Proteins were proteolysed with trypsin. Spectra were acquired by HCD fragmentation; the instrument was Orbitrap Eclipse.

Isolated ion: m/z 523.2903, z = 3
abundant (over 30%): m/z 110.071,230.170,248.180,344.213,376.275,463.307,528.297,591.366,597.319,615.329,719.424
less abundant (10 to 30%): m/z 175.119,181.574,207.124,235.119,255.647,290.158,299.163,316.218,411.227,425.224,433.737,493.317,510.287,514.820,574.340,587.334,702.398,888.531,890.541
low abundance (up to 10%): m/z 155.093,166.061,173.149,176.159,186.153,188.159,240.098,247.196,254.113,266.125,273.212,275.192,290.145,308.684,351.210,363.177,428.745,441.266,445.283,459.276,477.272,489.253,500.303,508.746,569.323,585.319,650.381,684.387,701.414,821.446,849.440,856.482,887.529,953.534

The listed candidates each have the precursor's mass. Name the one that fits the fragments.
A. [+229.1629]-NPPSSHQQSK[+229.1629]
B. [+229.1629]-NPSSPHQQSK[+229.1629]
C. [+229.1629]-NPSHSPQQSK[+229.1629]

It's B: [+229.1629]-NPSSPHQQSK[+229.1629]. Totals of matched b and y ions: 11 for A, 15 for B and 10 for C.

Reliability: 0.99
Fragment matches:
- 110.071: immonium H
- 207.124: int PH-CO
- 230.170: tag ion
- 235.119: int PH
- 266.125: int HQ
- 316.218: a1
- 344.213: b1
- 351.210: y4-H2O²⁺
- 363.177: int PHQ
- 376.275: y1
- 425.224: b6²⁺
- 428.745: y5²⁺
- 441.266: b2
- 463.307: y2
- 477.272: y6²⁺
- 489.253: b7²⁺
- 500.303: a3
- 510.287: b3-H2O
- 528.297: b3
- 574.340: y3-NH3
- 587.334: a4
- 591.366: y3
- 597.319: b4-H2O
- 615.329: b4
- 701.414: y4-H2O
- 702.398: y4-NH3
- 719.424: y4
- 821.446: a6
- 849.440: b6
- 856.482: y5
- 953.534: y6